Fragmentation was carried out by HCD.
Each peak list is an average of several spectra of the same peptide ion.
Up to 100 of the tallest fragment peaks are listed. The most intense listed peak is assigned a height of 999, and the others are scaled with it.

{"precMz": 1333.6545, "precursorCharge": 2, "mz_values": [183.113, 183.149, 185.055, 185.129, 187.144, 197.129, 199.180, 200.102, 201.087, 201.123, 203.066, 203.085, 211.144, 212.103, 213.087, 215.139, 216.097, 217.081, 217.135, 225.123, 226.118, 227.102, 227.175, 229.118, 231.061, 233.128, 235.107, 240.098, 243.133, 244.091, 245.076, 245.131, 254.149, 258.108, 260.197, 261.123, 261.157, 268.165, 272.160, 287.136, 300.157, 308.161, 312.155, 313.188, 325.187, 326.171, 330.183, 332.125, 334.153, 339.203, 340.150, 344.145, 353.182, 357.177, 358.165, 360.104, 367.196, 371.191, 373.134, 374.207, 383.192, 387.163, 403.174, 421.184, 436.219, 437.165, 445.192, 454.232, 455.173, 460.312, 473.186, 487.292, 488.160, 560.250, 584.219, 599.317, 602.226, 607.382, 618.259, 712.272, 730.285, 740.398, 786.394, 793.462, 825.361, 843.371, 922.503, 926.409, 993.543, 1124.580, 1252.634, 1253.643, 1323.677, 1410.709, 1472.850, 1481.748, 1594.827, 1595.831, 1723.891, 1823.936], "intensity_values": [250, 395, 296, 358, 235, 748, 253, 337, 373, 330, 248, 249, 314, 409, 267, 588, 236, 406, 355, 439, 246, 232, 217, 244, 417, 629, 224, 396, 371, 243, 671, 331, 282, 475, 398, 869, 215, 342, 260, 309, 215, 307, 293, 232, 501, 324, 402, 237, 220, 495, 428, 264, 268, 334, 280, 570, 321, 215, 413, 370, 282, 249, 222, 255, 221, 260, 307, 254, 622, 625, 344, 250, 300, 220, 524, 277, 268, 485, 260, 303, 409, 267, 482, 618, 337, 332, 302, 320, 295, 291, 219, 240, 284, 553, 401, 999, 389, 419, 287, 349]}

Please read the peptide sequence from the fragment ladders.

The 2+ precursor ion, m/z 1333.6545, has neutral mass 2665.294 Da.

Start at 19.018 (water plus a proton) and follow the y series from the C-terminus:
y2 260.197: +241.179 = a gap that may be K + L/I (this step gives no order)
y4 460.312: +200.115 = a gap that may be L/I + S, or T + V (this step gives no order)
y5 607.382: +147.070 = F
y6 793.462: +186.080 = W
y7 922.503: +129.041 = E
y8 993.543: +71.040 = A
y9 1124.580: +131.037 = M
y10 1252.634: +128.054 = Q
y11 1323.677: +71.043 = A
y12 1410.709: +87.032 = S
y13 1481.748: +71.039 = A
y14 1594.827: +113.079 = L/I
y16 1823.936: +229.109 = a gap that may be Q + T (this step gives no order)
Last y ion to whole peptide (MH+): 842.37 = an open gap

b fragments, read from the N-terminus, starting with one proton (1.007):
b2 243.133: +242.126 = a gap that may be E + L/I, or K + N (this step gives no order)
b3 358.165: +115.032 = D
b4 473.186: +115.021 = D
b5 602.226: +129.040 = E
b6 730.285: +128.059 = Q
b7 843.371: +113.086 = L/I

These singly charged ions give only part of the sequence: <242.126>DDEQL<229.109>LASAQMAEWF<200.115><241.179>. L stands for leucine or isoleucine, which have the same mass.

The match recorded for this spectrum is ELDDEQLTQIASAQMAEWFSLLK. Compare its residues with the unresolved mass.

242.126 = EL (calculated 242.127)
229.109 = TQ (calculated 229.106)
200.115 = SL (calculated 200.116)
241.179 = LK (calculated 241.179)
Its calculated mass is 2665.295 Da, and the precursor gives 2665.294.

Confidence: 99%
Annotated peaks:
1481.748 → y13
460.312 → y4
455.173 → b4-18
793.462 → y6
215.139 → a2
360.104 → internal DDE
1410.709 → y12
584.219 → b5-18
607.382 → y5
225.123 → b2-18
340.150 → b3-18
1595.831 → y14 isotope
373.134 → internal DEQ
730.285 → b6
260.197 → y2
1594.827 → y14
243.133 → b2
1823.936 → y16
473.186 → b4
825.361 → b7-18
843.371 → b7
926.409 → b8-18
287.136 → internal SAQ
445.192 → a4
712.272 → b6-18
922.503 → y7
488.160 → internal DDEQ
993.543 → y8
1124.580 → y9
1323.677 → y11
254.149 → internal IAS-18
358.165 → b3
353.182 → internal EQL-18
602.226 → b5
344.145 → internal LDD
272.160 → internal IAS
421.184 → internal WFS
387.163 → internal AEW
1253.643 → y10 isotope
332.125 → internal MAE
313.188 → internal QIA
403.174 → internal WFS-18
1252.634 → y10
371.191 → internal EQL